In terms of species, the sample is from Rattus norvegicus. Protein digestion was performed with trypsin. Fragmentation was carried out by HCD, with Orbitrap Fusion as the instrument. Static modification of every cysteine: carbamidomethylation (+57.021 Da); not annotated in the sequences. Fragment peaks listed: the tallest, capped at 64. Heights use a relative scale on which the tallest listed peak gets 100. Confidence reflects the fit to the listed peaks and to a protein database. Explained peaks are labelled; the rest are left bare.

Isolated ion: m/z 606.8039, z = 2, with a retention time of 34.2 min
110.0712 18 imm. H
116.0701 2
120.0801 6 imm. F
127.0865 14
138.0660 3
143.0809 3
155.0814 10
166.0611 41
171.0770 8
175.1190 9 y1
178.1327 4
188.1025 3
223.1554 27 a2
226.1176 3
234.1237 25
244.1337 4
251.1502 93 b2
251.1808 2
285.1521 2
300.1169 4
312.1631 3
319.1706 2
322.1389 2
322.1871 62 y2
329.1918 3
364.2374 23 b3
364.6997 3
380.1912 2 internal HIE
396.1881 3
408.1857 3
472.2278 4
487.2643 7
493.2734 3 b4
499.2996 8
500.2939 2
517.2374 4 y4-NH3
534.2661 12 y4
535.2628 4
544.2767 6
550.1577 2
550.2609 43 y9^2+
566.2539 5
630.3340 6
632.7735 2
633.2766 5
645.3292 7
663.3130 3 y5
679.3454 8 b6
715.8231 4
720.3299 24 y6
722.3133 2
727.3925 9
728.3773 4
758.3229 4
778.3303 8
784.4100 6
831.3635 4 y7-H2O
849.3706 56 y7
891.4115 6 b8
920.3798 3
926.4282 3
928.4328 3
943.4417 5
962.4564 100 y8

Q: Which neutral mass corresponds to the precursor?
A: 1211.593 Da, from (m/z − 1.00728) × 2.

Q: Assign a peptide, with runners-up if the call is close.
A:
1) IHIEGEPDFR | 0.99

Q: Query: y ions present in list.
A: y1, y2, y4, y5, y6, y7, y8 and y9.

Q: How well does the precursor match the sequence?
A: A theoretical m/z of 606.8040 puts the error at -0.2 ppm.

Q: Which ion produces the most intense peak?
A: Ion: y8. m/z: 962.4564. Corresponds to the last 8 residues (IEGEPDFR), charge 1+.